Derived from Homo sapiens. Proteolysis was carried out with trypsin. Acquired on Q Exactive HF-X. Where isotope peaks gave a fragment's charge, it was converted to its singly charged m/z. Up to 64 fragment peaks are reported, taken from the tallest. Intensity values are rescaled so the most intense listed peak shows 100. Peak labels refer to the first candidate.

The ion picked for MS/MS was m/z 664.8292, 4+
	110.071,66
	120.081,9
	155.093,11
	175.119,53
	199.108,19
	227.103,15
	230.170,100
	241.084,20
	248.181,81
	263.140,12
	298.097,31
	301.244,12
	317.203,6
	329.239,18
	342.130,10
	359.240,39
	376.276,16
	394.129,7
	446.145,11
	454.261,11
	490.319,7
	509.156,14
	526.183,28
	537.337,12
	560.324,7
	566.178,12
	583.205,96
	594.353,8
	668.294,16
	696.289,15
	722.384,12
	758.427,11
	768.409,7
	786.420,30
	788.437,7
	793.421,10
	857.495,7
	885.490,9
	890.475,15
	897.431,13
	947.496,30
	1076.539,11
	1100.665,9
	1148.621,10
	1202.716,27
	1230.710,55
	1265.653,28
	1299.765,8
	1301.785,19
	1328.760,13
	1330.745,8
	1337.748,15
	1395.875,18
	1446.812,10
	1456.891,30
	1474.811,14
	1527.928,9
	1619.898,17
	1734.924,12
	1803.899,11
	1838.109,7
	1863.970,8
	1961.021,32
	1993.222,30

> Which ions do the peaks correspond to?
230.17 [tag ion], 583.21 [b5], 110.07 [Imm-H], 175.12 [y1], 359.24 [y3], 1961.02 [y16], 298.10 [b2], 786.42 [int(PEDSK[TMT6plex])], 947.50 [y9], 526.18 [b4], 199.11 [int(PE-CO)], 1619.90 [y13], 668.29 [a6], 227.10 [int(PE)], 696.29 [b6], 890.48 [y8], 509.16 [b4-NH3], 1734.92 [y14], 722.38 [y6], 566.18 [b5-NH3], 446.15 [int(C[Carbamidomethyl]NNG)], 1076.54 [y10], 758.43 [y12-NH3 2+], 793.42 [y7], 342.13 [int(PED)], 885.49 [int(PEDSK[TMT6plex]V)], 120.08 [Imm-F], 1863.97 [y15], 560.32 [int(DSK[TMT6plex])], 394.13 [b3-H2O]

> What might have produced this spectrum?
  HC[Carbamidomethyl]NNGIPEDSK[TMT6plex]VEGPAFTDAIR (99%)

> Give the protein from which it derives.
Protein Niban 2 (NIBAN2, Q96TA1), residues 193 to 214.

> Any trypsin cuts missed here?
The count is 1, after K11.

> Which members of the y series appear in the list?
y1, y3, y6, y7, y8, y9, y10, y13, y14, y15 and y16.